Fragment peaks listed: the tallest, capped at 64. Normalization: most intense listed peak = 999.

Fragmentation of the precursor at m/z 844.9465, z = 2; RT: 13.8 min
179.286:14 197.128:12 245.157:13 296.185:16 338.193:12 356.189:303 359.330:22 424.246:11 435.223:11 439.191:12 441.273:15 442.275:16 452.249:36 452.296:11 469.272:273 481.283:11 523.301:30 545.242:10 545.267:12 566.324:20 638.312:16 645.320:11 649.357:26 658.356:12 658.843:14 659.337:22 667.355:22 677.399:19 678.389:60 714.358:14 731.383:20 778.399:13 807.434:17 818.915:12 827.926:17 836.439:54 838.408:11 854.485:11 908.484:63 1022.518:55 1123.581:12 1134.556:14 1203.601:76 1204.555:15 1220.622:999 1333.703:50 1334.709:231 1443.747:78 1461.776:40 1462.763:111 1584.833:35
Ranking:
1. NIQLPTNTEK[Formyl]AYLR: probable
Modifications: formylation on K10
Molecular formula: C74H121N21O24
Calculated mass: 1687.8893 Da
Intensity explained: 74%
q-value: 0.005
Precursor neutral mass: 1687.878 Da
Stretches of unproven order: N1-I2, K10-R14
Peak identities: y10 (1220.622), b3 (356.189), b4 (469.272), y12-H2O (1443.747), y10-NH3 (1203.601), y7 (908.484), y5 (678.389), y8 (1022.518), precursor-NH3²⁺ (836.439), y11 (1333.703), y12 (1461.776), b4-NH3 (452.249), b6-H2O (649.357), y11²⁺ (667.355), y12²⁺ (731.383), b5 (566.324), y6 (807.434), y11-NH3²⁺ (658.843), y11-H2O²⁺ (658.356), y9 (1123.581)

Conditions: The enzyme used for digestion was trypsin. The spectra come from timsTOF Pro, and fragmentation was by CID.